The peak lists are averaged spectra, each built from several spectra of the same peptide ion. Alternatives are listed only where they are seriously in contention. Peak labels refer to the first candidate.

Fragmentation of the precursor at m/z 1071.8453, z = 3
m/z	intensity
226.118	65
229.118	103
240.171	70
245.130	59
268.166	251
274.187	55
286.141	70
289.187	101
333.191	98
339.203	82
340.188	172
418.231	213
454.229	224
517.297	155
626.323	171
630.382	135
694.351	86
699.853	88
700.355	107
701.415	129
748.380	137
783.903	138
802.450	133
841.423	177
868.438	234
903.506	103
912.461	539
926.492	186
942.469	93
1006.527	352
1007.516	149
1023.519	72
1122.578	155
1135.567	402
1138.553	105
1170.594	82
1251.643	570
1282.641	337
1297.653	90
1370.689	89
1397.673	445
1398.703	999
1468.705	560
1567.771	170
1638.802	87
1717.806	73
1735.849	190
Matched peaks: 289.187 is y3 +AAK; 418.231 is y4 +E; 517.297 is y5 +V; 630.382 is y6 +L; 701.415 is y7 +A; 903.506 is y9 +TT; 229.118 is b2 +LD; 286.141 is b3 +G; 694.351 is b7; 841.423 is b8 +F; 912.461 is b9 +A; 1122.578 is b11 +PL; 1251.643 is b12 +E; 626.323 is b12++; 1398.703 is b13 +F; 699.853 is b13++; 748.380 is b14++ +P; 783.903 is b15++ +A; 245.130 is int FP; 268.166 is int PAV; 339.203 is int PAVA; 340.188 is int PLE; 454.229 is int PAVAD; 700.355 is b13++ isotope
ID: LDGASLHFAPLEFPAVADFEC[Phospho]TTALVEAAK 99%
Monoisotopic mass: 3212.5141 Da | Protein: Uridine phosphorylase (udp, P12758)

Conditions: In terms of species, the sample is from Escherichia coli. Fragmentation was carried out by HCD.